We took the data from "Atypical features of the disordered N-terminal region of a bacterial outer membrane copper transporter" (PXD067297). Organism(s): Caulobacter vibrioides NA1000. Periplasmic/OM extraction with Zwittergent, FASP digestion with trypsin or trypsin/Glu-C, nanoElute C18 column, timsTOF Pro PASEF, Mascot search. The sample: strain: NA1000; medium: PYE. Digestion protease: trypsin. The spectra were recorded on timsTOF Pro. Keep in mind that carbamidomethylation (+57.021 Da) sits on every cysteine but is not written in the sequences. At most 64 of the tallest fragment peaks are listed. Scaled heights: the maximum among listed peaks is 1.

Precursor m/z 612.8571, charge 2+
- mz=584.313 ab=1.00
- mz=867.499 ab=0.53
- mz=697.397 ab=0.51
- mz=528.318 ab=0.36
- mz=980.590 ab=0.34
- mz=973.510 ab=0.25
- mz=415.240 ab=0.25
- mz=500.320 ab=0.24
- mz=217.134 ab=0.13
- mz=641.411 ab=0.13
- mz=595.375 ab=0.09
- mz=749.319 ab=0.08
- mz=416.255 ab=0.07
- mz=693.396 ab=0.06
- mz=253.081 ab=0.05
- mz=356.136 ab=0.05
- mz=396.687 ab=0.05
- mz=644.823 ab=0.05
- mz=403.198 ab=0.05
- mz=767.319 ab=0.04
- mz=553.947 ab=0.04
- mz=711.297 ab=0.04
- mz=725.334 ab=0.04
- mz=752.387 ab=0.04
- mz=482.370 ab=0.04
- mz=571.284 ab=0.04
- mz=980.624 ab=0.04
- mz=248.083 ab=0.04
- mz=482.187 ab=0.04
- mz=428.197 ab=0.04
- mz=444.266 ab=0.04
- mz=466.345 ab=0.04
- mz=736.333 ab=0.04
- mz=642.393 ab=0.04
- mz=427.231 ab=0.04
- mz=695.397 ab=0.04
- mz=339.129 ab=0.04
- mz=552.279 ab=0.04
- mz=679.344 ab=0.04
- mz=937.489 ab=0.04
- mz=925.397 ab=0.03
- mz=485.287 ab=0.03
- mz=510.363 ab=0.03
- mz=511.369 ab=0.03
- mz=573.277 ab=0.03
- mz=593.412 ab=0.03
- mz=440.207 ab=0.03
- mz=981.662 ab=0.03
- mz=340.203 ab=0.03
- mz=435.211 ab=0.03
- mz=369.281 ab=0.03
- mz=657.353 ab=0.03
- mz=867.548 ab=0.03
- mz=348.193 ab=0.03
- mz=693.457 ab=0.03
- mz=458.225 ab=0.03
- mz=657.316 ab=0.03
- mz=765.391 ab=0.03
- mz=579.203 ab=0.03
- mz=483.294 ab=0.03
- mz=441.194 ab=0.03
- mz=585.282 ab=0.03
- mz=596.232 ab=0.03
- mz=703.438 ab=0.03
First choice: MILGLLPPSAGR
Conf.: good
Competing matches: none
PTMs: none
Calculated monoisotopic mass: 1223.7060 Da
Explained intensity: 56%
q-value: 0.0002
From protein: ABC transporter ATP-binding protein (CCNA_03408, A0A0H3CC83)
Location: 49-60
Measured neutral mass: 1223.700 Da
Fragment matches: 217.13 = a(2)+; 340.20 = b(3)-H2O+; 415.24 = b(4)+; 528.32 = b(5)+; 584.31 = y(6)+; 641.41 = b(6)+; 697.40 = y(7)+; 867.50 = y(9)+; 980.59 = y(10)+